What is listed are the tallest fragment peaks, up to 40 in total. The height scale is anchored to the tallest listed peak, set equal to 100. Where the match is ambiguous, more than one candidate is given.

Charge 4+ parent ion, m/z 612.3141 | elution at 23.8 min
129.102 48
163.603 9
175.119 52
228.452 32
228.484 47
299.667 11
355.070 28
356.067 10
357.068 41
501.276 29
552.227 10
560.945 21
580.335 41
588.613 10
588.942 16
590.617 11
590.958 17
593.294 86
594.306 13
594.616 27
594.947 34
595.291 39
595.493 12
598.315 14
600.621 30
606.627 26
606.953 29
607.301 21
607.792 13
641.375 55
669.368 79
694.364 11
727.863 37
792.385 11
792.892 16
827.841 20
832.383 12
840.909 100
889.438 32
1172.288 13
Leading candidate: RVASSPAPPEGPSHPREPSTPHR
Conf.: 90%
PTMs: none
Chemical formula: C104H164N36O33
Precursor mass error: +0.5 ppm
Intensity explained: 48%
Backbone bonds with an ion: 8 of 22
Organism: Homo sapiens
Precursor neutral mass: 2445.227 Da
Marked peaks:
y15^2+: 840.909
y16^3+: 593.294
b7: 669.368
a7: 641.375
y1: 175.119
y13^2+: 727.863
y16^2+: 889.438
b5: 501.276
y15^3+: 560.945
y14^2+ 13C: 792.892
y10-18^2+: 598.315
y14^2+: 792.385
b6^2+: 299.667
y6: 694.364

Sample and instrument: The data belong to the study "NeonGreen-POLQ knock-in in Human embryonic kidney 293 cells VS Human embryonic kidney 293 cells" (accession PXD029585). The biological material was derived from Homo sapiens. Sample conditions: strain: HEK-293T; material: nuclear extract; extract: mNeonGreen-Trap immunoprecipitation. Protein cleavage by trypsin. MS/MS on Orbitrap Exploris 480, fragmentation by HCD.